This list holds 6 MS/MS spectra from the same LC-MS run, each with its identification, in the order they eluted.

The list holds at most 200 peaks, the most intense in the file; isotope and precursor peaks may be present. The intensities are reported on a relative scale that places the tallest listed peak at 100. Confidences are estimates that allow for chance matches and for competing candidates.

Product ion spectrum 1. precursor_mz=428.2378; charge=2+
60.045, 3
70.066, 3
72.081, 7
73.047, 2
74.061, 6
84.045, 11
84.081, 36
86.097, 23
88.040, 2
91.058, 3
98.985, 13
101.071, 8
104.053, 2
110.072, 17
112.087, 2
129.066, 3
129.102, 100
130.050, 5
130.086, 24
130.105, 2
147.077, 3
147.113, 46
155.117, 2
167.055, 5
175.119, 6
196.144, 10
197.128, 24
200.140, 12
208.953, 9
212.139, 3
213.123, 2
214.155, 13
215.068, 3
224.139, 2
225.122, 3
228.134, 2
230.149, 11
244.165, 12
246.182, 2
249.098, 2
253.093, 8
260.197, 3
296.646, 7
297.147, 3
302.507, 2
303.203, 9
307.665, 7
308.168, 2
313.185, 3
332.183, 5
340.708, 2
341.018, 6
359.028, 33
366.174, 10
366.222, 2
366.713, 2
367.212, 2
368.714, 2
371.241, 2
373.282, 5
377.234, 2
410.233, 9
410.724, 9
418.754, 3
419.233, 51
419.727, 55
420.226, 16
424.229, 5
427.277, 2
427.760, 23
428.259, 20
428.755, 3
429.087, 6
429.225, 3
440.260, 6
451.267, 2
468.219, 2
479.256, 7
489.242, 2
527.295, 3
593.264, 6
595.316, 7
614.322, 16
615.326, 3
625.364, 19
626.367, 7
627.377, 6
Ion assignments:
mz,ion
147.11,y_1
246.18,y_2
303.20,y_3
440.26,y_4
527.30,y_5
614.32,y_6
307.67,y_6++
129.10,y_1-H2O
130.09,y_1-NH3
224.14,b_2-H2O
225.12,b_2-NH3
593.26,b_6-NH3
296.65,b_6-H2O++
101.07,a_1
214.16,a_2
419.23,precursor-H2O++
419.73,precursor-NH3++
60.05,immonium S
72.08,immonium V
84.05,immonium Q-NH3
84.08,immonium K-NH3
86.10,immonium L/I
110.07,immonium H
130.11,y_1-H2O M+1
297.15,b_6-H2O++ M+1
308.17,y_6++ M+1
420.23,precursor-NH3++ M+1
615.33,y_6 M+1
Sequence: QLSSHGVK
Confidence in the match: 0.99
Formula: C36H62N12O12
Bond coverage: 6 of 7
Observed mass: 854.461 Da

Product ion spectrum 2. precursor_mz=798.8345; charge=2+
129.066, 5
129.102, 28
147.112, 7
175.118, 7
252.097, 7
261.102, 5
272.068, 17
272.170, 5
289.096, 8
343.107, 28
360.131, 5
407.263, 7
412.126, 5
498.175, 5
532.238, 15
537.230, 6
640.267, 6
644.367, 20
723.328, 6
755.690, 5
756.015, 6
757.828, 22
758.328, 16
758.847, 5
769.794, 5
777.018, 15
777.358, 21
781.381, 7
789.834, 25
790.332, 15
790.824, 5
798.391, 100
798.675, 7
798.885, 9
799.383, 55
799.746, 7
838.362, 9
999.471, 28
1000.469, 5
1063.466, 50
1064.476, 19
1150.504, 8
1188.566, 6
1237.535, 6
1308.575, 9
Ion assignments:
mz,ion
147.11,y_1
537.23,y_4
723.33,y_6
838.36,y_7
1063.47,y_9
532.24,y_9++
1150.50,y_10
1237.54,y_11
1308.58,y_12
289.10,b_2
360.13,b_3
129.10,y_1-H2O
999.47,y_9-CH4SO
272.07,b_2-NH3
343.11,b_3-NH3
261.10,a_2
789.83,precursor-H2O++
790.33,precursor-H2O++ M+1
1000.47,y_9-CH4SO M+1
1064.48,y_9 M+1
Sequence: QC(+57.02)ASSPQDSVM(+15.99)QDK
Confidence in the match: 0.99
Formula: C61H101N19O27S2
Bond coverage: 8 of 13
Observed mass: 1595.654 Da

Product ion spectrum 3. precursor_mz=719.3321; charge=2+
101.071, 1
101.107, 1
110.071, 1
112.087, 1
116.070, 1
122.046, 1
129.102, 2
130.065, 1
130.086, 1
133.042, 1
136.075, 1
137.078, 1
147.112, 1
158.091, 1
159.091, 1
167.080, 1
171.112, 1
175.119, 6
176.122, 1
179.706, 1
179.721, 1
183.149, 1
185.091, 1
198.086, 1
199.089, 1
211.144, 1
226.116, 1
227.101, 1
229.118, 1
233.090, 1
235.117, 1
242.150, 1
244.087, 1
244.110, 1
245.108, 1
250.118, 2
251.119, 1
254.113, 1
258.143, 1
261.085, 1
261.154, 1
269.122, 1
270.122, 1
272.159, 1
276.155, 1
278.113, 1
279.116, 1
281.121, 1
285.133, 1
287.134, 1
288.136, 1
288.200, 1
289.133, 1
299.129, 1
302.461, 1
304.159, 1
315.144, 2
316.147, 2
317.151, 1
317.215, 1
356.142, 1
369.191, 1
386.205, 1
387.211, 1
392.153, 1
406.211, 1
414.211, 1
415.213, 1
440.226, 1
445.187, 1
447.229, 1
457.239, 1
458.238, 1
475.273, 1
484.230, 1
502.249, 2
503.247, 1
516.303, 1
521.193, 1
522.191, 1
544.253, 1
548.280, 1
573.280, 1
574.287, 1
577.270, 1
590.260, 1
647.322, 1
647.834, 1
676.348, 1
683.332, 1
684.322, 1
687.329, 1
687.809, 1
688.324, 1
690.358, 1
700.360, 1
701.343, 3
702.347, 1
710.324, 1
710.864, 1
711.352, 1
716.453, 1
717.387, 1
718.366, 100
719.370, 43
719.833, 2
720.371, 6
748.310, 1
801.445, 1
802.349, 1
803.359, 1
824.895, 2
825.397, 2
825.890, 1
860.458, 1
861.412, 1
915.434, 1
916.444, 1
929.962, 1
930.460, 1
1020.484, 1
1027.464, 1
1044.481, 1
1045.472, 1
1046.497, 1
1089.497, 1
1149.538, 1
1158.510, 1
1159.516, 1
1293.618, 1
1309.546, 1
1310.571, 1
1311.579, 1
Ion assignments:
mz,ion
147.11,y_1
406.21,y_3
577.27,y_5
690.36,y_6
860.46,y_8
1020.48,y_9
1149.54,y_10
1309.55,y_11
289.13,b_2
748.31,b_6
861.41,b_7
129.10,y_1-H2O
130.09,y_1-NH3
101.11,a_1
710.32,precursor-H2O++
133.04,immonium C(cam)
Sequence: KC(+57.02)EC(+57.02)GLLGNC(+57.02)VK
Confidence in the match: 0.90
Formula: C57H100N18O19S3
Bond coverage: 8 of 11
Observed mass: 1436.650 Da

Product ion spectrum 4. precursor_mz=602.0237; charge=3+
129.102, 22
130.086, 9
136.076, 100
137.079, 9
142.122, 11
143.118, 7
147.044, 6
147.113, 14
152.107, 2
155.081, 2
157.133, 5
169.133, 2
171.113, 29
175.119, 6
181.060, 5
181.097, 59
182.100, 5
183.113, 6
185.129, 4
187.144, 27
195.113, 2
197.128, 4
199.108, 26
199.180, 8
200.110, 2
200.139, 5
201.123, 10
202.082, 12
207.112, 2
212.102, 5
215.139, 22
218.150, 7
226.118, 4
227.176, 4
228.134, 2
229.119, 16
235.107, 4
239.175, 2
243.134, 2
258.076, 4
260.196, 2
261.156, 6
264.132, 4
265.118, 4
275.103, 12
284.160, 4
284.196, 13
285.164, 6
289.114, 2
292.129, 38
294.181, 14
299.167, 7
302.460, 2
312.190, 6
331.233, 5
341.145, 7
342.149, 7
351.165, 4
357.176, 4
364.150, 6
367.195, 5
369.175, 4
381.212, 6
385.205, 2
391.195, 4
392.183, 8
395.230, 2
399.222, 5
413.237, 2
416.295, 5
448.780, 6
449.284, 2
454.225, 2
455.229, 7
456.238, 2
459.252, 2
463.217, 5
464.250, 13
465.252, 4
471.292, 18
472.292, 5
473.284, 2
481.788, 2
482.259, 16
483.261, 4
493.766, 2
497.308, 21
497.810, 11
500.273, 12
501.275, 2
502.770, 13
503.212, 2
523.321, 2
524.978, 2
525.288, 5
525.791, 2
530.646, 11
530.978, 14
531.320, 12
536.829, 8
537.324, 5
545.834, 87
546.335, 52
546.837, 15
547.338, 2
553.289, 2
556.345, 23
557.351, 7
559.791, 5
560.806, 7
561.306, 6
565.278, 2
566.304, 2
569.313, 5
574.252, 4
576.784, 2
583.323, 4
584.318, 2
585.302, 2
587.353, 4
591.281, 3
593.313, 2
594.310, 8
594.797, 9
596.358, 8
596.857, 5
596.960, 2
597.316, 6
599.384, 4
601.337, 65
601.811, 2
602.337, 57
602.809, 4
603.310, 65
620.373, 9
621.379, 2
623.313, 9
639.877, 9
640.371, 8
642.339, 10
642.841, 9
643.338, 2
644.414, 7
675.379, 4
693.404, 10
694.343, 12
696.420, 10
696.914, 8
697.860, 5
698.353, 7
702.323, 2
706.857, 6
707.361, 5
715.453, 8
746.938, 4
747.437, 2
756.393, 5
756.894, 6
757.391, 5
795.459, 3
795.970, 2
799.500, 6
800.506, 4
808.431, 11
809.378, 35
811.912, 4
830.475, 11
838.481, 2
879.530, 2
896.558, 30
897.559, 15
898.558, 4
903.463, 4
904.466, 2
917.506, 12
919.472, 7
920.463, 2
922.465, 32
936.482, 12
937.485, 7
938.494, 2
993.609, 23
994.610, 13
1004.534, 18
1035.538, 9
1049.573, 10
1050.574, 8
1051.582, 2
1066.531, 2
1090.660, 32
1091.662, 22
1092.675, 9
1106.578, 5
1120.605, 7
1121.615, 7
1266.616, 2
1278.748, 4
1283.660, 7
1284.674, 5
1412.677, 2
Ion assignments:
mz,ion
147.11,y_1
261.16,y_2
471.29,y_4
599.38,y_5
799.50,y_7
896.56,y_8
448.78,y_8++
993.61,y_9
497.31,y_9++
1090.66,y_10
545.83,y_10++
596.36,y_11++
1278.75,y_12
639.88,y_12++
696.42,y_13++
746.94,y_14++
795.46,y_15++
530.65,y_15+++
215.14,b_2
312.19,b_3
413.24,b_4
129.10,y_1-H2O
130.09,y_1-NH3
879.53,y_8-NH3
536.83,y_10-H2O++
537.32,y_10-NH3++
587.35,y_11-H2O++
197.13,b_2-H2O
294.18,b_3-H2O
395.23,b_4-H2O
187.14,a_2
284.20,a_3
399.22,internal PTIS
500.27,internal PTIST
523.32,internal PPSLK
620.37,internal PPPSLK
449.28,y_8++ M+1
472.29,y_4 M+1
497.81,y_9++ M+1
501.28,internal PTIST M+1
530.98,y_15+++ M+1
546.34,y_10++ M+1
546.84,y_10++ M+2
547.34,y_10++ M+3
596.86,y_11++ M+1
621.38,internal PPPSLK M+1
747.44,y_14++ M+1
800.51,y_7 M+1
897.56,y_8 M+1
898.56,y_8 M+2
994.61,y_9 M+1
1091.66,y_10 M+1
Sequence: ITPTISTPPPSLKPINK
Confidence in the match: 0.99
Formula: C83H142N20O24
Bond coverage: 13 of 16
Observed mass: 1803.049 Da
Likely interfering peptide: YQVEYALQDHPQLAK, 3+, precursor 601.64. Ions: y_2 218.15, b_2 292.13, y_3 331.23, b_3 391.20, y_5 556.35, y_6 693.40, y_7 808.43, y_9 1049.57, y_10 1120.61

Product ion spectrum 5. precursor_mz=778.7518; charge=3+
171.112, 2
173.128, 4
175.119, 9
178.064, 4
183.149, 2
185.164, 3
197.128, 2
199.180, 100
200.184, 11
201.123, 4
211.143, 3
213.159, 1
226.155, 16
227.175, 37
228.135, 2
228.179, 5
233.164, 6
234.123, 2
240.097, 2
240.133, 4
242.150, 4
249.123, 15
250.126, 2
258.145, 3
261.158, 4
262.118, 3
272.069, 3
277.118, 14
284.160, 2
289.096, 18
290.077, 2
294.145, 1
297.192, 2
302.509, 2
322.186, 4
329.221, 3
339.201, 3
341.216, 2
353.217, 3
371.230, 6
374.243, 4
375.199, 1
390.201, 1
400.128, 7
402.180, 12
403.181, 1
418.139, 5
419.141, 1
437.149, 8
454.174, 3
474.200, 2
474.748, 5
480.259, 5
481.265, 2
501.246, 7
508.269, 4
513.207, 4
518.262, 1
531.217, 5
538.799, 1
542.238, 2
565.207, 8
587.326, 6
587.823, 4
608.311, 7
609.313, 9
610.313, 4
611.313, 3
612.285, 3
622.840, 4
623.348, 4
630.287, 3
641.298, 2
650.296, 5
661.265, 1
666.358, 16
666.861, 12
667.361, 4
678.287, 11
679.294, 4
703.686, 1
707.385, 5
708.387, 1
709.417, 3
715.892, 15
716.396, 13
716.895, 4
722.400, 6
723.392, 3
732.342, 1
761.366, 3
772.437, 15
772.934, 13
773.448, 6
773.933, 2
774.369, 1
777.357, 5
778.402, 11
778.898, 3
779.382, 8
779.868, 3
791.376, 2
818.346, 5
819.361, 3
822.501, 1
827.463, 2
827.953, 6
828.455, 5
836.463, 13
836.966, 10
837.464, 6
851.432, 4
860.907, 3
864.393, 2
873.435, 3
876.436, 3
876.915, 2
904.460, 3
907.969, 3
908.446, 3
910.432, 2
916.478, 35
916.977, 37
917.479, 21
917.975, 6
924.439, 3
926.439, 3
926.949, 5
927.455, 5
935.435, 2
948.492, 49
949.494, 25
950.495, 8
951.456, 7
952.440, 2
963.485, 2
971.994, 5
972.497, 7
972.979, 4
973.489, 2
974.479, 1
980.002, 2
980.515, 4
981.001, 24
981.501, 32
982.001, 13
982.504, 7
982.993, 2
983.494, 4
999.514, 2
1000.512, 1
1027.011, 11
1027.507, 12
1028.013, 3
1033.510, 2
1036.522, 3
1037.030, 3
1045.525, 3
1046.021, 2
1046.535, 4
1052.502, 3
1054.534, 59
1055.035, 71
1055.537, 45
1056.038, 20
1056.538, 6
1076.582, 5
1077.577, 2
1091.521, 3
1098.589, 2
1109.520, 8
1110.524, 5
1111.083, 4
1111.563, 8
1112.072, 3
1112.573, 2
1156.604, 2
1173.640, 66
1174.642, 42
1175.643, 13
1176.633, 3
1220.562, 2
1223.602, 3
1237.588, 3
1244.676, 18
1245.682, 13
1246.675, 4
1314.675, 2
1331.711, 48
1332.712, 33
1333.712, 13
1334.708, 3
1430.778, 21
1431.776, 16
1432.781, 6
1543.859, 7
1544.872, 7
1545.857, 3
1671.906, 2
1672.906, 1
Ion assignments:
mz,ion
175.12,y_1
322.19,y_2
508.27,y_3
609.31,y_4
722.40,y_5
851.43,y_6
948.49,y_7
474.75,y_7++
1076.58,y_8
538.80,y_8++
1173.64,y_9
587.33,y_9++
1244.68,y_10
622.84,y_10++
1331.71,y_11
666.36,y_11++
1430.78,y_12
715.89,y_12++
1543.86,y_13
772.44,y_13++
1671.91,y_14
836.46,y_14++
916.48,y_15++
981.00,y_16++
1054.53,y_17++
1111.08,y_18++
227.18,b_2
374.24,b_3
791.38,b_6
904.46,b_7
1156.60,y_9-NH3
1314.68,y_11-NH3
707.39,y_12-NH3++
827.46,y_14-H2O++
827.95,y_14-NH3++
907.97,y_15-NH3++
971.99,y_16-H2O++
1045.53,y_17-H2O++
199.18,a_2
185.16,internal LV-CO
213.16,internal LV
226.16,internal PK
233.16,internal IF-CO
240.13,internal VSA-H2O
242.15,internal QL
249.12,internal FE-CO
258.15,internal VSA
261.16,internal IF
277.12,internal FE
289.10,internal C(+57.02)Q
297.19,internal APK
341.22,internal QLV
371.23,internal LVSA
390.20,internal IFE
400.13,internal EC(+57.02)Q-H2O
402.18,internal C(+57.02)QL
418.14,internal EC(+57.02)Q
419.14,internal FEC(+57.02)-H2O
437.15,internal FEC(+57.02)
501.25,internal C(+57.02)QLV
565.21,internal FEC(+57.02)Q
200.18,a_2 M+1
228.18,b_2 M+1
250.13,internal FE-CO M+1
403.18,internal C(+57.02)QL M+1
587.82,y_9++ M+1
610.31,y_4 M+1
611.31,y_4 M+2
666.86,y_11++ M+1
667.36,y_11++ M+2
716.40,y_12++ M+1
716.90,y_12++ M+2
772.93,y_13++ M+1
828.46,y_14-NH3++ M+1
836.97,y_14++ M+1
837.46,y_14++ M+2
916.98,y_15++ M+1
917.48,y_15++ M+2
917.98,y_15++ M+3
949.49,y_7 M+1
950.50,y_7 M+2
972.50,y_16-H2O++ M+1
981.50,y_16++ M+1
982.00,y_16++ M+2
982.50,y_16++ M+3
1046.02,y_17-H2O++ M+1
1055.04,y_17++ M+1
1055.54,y_17++ M+2
1056.04,y_17++ M+3
1077.58,y_8 M+1
1174.64,y_9 M+1
1175.64,y_9 M+2
1245.68,y_10 M+1
1332.71,y_11 M+1
1333.71,y_11 M+2
1334.71,y_11 M+3
1431.78,y_12 M+1
1432.78,y_12 M+2
1544.87,y_13 M+1
1672.91,y_14 M+1
Sequence: LIFEC(+57.02)QLVSAPKPEITWFR
Confidence in the match: 0.99
Formula: C110H168N26O28S
Bond coverage: 18 of 18
Observed mass: 2333.234 Da

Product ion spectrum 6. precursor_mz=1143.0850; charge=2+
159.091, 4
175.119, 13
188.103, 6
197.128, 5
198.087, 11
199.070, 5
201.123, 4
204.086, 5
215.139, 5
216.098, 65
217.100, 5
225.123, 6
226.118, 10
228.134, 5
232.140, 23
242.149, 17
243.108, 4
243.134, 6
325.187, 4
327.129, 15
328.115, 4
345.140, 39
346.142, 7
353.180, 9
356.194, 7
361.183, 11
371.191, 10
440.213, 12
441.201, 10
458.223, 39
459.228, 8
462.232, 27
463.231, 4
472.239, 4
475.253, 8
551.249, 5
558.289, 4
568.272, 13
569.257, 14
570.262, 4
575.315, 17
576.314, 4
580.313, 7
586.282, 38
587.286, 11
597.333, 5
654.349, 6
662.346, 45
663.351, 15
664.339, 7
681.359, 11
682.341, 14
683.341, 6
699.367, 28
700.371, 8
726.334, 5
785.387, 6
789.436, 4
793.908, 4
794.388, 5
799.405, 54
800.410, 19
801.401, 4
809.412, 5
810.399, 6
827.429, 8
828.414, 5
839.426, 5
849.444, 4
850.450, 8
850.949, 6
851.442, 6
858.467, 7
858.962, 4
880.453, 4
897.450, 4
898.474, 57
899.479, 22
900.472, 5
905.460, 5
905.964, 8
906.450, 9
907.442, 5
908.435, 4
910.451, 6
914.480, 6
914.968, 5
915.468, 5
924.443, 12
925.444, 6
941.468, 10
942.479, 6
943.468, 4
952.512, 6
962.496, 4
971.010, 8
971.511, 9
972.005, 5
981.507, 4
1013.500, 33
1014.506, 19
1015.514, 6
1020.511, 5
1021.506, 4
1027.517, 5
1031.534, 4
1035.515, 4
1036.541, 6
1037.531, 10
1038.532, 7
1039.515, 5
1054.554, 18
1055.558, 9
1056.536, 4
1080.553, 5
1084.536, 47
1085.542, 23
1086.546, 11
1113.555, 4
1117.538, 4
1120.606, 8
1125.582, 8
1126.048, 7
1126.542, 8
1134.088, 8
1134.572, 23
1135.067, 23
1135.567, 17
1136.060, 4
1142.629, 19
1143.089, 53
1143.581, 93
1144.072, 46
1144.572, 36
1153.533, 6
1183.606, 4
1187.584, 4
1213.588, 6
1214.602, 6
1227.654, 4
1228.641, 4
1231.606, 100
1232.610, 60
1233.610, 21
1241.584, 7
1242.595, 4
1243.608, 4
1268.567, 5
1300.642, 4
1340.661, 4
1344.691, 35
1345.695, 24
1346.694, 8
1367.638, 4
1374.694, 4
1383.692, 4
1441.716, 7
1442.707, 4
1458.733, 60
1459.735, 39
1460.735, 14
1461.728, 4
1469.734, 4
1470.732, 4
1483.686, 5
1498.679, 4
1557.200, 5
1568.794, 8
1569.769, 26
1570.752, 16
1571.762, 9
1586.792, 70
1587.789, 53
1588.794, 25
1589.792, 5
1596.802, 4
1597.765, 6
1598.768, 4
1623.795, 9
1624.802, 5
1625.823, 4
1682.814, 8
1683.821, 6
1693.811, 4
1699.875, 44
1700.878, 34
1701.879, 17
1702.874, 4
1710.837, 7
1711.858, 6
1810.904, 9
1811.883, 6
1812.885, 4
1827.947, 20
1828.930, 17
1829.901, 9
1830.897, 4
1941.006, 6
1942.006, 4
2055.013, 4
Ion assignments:
mz,ion
175.12,y_1
232.14,y_2
361.18,y_3
462.23,y_4
575.32,y_5
662.35,y_6
799.41,y_7
898.47,y_8
1013.50,y_9
1084.54,y_10
1231.61,y_11
1344.69,y_12
1458.73,y_13
1586.79,y_14
1699.88,y_15
1827.95,y_16
1941.01,y_17
971.01,y_17++
216.10,b_2
345.14,b_3
458.22,b_4
586.28,b_5
699.37,b_6
827.43,b_7
941.47,b_8
1054.55,b_9
1710.84,b_15
1027.52,b_18++
558.29,y_5-NH3
1213.59,y_11-H2O
664.34,y_12-NH3++
1441.72,y_13-NH3
1568.79,y_14-H2O
1569.77,y_14-NH3
785.39,y_14-NH3++
1810.90,y_16-NH3
905.46,y_16-H2O++
905.96,y_16-NH3++
962.50,y_17-NH3++
198.09,b_2-H2O
199.07,b_2-NH3
327.13,b_3-H2O
328.12,b_3-NH3
440.21,b_4-H2O
441.20,b_4-NH3
568.27,b_5-H2O
569.26,b_5-NH3
681.36,b_6-H2O
682.34,b_6-NH3
809.41,b_7-H2O
810.40,b_7-NH3
924.44,b_8-NH3
1036.54,b_9-H2O
1037.53,b_9-NH3
1183.61,b_10-H2O
1469.73,b_13-NH3
1693.81,b_15-NH3
188.10,a_2
1134.57,precursor-NH3++
197.13,internal LT-H2O
201.12,internal SL
215.14,internal LT
225.12,internal EL-H2O
228.13,internal NI
242.15,internal LQ
243.11,internal QN
243.13,internal EL
353.18,internal ELQ-H2O
356.19,internal IQN
371.19,internal ELQ
472.24,internal TELQ
217.10,b_2 M+1
346.14,b_3 M+1
459.23,b_4 M+1
463.23,y_4 M+1
570.26,b_5-NH3 M+1
576.31,y_5 M+1
587.29,b_5 M+1
663.35,y_6 M+1
683.34,b_6-NH3 M+1
700.37,b_6 M+1
800.41,y_7 M+1
899.48,y_8 M+1
925.44,b_8-NH3 M+1
942.48,b_8 M+1
971.51,y_17++ M+1
972.01,y_17++ M+2
1014.51,y_9 M+1
1015.51,y_9 M+2
1038.53,b_9-NH3 M+1
1055.56,b_9 M+1
1085.54,y_10 M+1
1086.55,y_10 M+2
1135.07,precursor-NH3++ M+1
1135.57,precursor-NH3++ M+2
1136.06,precursor-NH3++ M+3
1232.61,y_11 M+1
1233.61,y_11 M+2
1345.70,y_12 M+1
1346.69,y_12 M+2
1459.74,y_13 M+1
1460.74,y_13 M+2
1461.73,y_13 M+3
1470.73,b_13-NH3 M+1
1587.79,y_14 M+1
1588.79,y_14 M+2
1589.79,y_14 M+3
1700.88,y_15 M+1
1701.88,y_15 M+2
1702.87,y_15 M+3
1942.01,y_17 M+1
Sequence: NTELQIQNIFADVHSLTEGR
Confidence in the match: 0.99
Formula: C98H157N29O34
Bond coverage: 18 of 19
Observed mass: 2284.155 Da

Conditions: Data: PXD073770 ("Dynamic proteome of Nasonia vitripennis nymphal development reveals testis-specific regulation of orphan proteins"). organism=Nasonia vitripennis. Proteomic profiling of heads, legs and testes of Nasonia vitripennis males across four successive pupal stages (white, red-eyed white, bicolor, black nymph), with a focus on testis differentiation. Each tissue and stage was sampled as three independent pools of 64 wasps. Enzymatic digestion was performed using trypsin. Spectra from Q Exactive HF.